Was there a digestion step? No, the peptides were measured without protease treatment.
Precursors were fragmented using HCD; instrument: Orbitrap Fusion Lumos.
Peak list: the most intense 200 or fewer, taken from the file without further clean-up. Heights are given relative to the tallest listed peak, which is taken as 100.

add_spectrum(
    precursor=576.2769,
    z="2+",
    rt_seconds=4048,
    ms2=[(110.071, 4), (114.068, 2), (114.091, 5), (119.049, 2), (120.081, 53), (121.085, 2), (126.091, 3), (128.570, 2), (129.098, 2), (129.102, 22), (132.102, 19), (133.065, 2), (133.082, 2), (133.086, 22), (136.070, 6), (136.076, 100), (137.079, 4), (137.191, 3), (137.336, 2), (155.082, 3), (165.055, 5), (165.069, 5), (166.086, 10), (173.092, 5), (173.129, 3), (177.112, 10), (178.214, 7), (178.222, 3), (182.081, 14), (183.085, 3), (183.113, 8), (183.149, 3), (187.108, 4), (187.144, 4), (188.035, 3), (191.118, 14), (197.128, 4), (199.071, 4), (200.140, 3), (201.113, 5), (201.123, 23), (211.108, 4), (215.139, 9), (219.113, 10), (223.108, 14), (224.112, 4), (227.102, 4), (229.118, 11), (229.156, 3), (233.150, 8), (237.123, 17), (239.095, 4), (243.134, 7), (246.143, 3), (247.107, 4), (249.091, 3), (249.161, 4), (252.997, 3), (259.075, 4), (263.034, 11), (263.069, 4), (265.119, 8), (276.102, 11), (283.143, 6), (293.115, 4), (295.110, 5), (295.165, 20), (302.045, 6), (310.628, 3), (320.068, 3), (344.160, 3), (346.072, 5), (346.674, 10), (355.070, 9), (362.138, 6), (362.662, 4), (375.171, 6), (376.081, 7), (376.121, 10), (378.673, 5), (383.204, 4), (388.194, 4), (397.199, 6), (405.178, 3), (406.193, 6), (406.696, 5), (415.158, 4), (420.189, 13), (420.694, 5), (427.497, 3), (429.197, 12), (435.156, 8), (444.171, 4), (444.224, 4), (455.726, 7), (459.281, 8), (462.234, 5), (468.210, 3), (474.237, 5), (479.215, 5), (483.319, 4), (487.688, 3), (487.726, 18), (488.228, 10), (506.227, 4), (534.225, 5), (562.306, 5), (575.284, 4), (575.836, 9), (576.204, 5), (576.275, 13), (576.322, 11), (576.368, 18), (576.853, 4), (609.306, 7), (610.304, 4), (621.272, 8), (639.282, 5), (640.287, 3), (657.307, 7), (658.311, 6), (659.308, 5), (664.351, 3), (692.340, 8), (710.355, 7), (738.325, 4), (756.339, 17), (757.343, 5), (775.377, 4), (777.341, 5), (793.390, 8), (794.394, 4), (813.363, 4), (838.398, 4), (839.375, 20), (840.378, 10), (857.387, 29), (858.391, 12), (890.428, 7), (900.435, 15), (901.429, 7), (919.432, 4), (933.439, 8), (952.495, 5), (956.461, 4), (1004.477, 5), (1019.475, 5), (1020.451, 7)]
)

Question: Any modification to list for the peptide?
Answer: Yes, this peptide carries oxidation on M6.

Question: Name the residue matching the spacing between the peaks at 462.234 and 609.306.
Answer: A difference of 147.072 is observed; it matches phenylalanine (F), residue mass 147.068.

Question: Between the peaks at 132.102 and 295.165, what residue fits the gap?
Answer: The residue matching the gap of 163.063 is tyrosine (Y), residue mass 163.063.

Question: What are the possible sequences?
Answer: FAKDFM[+15.9949]TYL
P(correct): 0.99

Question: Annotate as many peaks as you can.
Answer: 136.076 [Imm-Y], 120.081 [Imm-F], 857.387 [b(7)], 839.375 [b(7)-H2O], 295.165 [y(2)], 132.102 [y(1)], 756.339 [b(6)], 223.108 [b(4)-NH3 2+], 191.118 [a(2)], 420.189 [b(7)-H2O 2+], 576.275 [prec 2+], 858.391 [b(7) isotope], 429.197 [b(7) 2+], 840.378 [b(7)-H2O isotope], 219.113 [b(2)], 692.340 [b(6)-CH4SO], 933.439 [y(7)], 793.390 [b(7)-CH4SO], 1020.451 [b(8)], 609.306 [b(5)], 757.343 [b(6) isotope], 378.673 [b(6) 2+], 114.091 [y(1)-H2O], 1004.477 [y(8)], 420.694 [b(7)-H2O 2+ isotope], 462.234 [b(4)], 738.325 [b(6)-H2O], 794.394 [b(7)-CH4SO isotope], 444.224 [b(4)-H2O], 137.079 [Imm-Y isotope], 121.085 [Imm-F isotope]

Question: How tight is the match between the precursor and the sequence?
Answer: The expected m/z is 576.2757, making the error +2.1 ppm.

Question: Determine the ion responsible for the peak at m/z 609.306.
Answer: The ion at m/z 609.306 is b(5), corresponding to the first 5 residues (FAKDF), charge 1+.

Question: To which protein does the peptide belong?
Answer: Anaphase-promoting complex subunit 1 (ANAPC1, Q9H1A4), residues 1491 to 1499.

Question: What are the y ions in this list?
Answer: y1, y2, y7 and y8.